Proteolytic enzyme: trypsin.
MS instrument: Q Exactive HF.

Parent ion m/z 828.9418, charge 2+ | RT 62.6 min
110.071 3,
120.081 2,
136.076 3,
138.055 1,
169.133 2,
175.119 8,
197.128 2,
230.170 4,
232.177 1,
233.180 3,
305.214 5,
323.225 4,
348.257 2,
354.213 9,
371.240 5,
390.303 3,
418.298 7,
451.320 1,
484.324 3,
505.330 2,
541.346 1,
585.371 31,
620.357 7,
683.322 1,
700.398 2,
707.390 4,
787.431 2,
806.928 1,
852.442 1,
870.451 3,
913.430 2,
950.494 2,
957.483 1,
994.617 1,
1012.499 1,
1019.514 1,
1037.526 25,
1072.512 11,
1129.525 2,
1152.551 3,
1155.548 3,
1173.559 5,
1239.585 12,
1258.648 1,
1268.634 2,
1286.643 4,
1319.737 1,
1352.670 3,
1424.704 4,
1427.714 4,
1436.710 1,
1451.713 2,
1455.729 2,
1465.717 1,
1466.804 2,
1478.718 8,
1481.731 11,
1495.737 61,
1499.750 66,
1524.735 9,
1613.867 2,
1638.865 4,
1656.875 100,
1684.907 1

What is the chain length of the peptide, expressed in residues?
The peptide is 12 residues long.

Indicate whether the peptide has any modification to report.
Yes. What should be reported: a TMTpro tag on the N-terminus and deamidation on N7.

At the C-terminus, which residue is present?
R = arginine.

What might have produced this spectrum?
(+304.21)-LSDSYSN(+0.98)TLPVR [0.99]

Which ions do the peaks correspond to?
immonium Y 136.076, y_1 175.119, tag ion 305.214, y_3-NH3 354.213, y_3 371.240, a_1 390.303, b_1 418.298, y_4 484.324, b_2 505.330, y_5 585.371, b_3 620.357, y_6 700.398, b_4 707.390, y_7 787.431, b_5-H2O 852.442, b_5 870.451, y_8 950.494, b_6 957.483, y_9-H2O 1019.514, y_9 1037.526, b_7 1072.512, y_10 1152.551, b_8-H2O 1155.548, b_8 1173.559, y_11 1239.585, a_9 1258.648, b_9-H2O 1268.634, b_9 1286.643, prec 1656.875

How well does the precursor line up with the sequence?
The deviation from the calculated m/z of 828.9418 is 0.0 ppm.

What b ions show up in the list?
b1, b2, b3, b4, b5, b6, b7, b8 and b9.